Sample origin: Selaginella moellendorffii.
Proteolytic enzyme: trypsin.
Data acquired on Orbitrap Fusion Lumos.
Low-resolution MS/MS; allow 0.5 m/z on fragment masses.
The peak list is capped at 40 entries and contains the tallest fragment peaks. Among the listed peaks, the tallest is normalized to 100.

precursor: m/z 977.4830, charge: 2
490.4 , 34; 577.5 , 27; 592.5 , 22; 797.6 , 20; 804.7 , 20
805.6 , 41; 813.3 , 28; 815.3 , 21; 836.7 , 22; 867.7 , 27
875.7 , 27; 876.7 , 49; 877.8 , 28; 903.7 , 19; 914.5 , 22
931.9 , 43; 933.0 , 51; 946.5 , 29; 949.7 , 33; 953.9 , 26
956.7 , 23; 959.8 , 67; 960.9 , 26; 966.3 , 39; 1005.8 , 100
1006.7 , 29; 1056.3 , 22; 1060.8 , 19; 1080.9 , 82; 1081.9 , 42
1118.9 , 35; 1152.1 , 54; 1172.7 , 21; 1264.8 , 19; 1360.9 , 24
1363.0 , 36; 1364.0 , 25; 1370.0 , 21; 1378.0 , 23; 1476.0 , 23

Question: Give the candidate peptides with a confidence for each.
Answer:
- LTYTLDEIEADLSVDEK (0.99)

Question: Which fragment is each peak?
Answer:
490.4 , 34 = y4; 577.5 , 27 = y5; 592.5 , 22 = b5; 797.6 , 20 = ?; 804.7 , 20 = ?
805.6 , 41 = y7; 813.3 , 28 = ?; 815.3 , 21 = ?; 836.7 , 22 = b7; 867.7 , 27 = ?
875.7 , 27 = ?; 876.7 , 49 = y8; 877.8 , 28 = y8 isotope; 903.7 , 19 = ?; 914.5 , 22 = ?
931.9 , 43 = ?; 933.0 , 51 = ?; 946.5 , 29 = ?; 949.7 , 33 = b8; 953.9 , 26 = ?
956.7 , 23 = ?; 959.8 , 67 = ?; 960.9 , 26 = ?; 966.3 , 39 = ?; 1005.8 , 100 = y9
1006.7 , 29 = y9 isotope; 1056.3 , 22 = ?; 1060.8 , 19 = b9-H2O; 1080.9 , 82 = ?; 1081.9 , 42 = ?
1118.9 , 35 = y10; 1152.1 , 54 = ?; 1172.7 , 21 = ?; 1264.8 , 19 = b11; 1360.9 , 24 = ?
1363.0 , 36 = y12; 1364.0 , 25 = y12 isotope; 1370.0 , 21 = ?; 1378.0 , 23 = b12; 1476.0 , 23 = y13

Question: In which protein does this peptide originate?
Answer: 33 kDa subunit of oxygen evolving system of photosystem II (SELMODRAFT_187141, D8TBN9), residues 163 to 179 (shared; other genes: 2).

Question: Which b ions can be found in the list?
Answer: b5, b7, b8, b11 and b12.

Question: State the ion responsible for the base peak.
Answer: The peak at m/z 1005.8 is y9: the last 9 residues (EADLSVDEK), charge 1+.

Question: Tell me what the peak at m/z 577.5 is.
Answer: Ion y5 is the peak at m/z 577.5: the last 5 residues (SVDEK), charge 1+.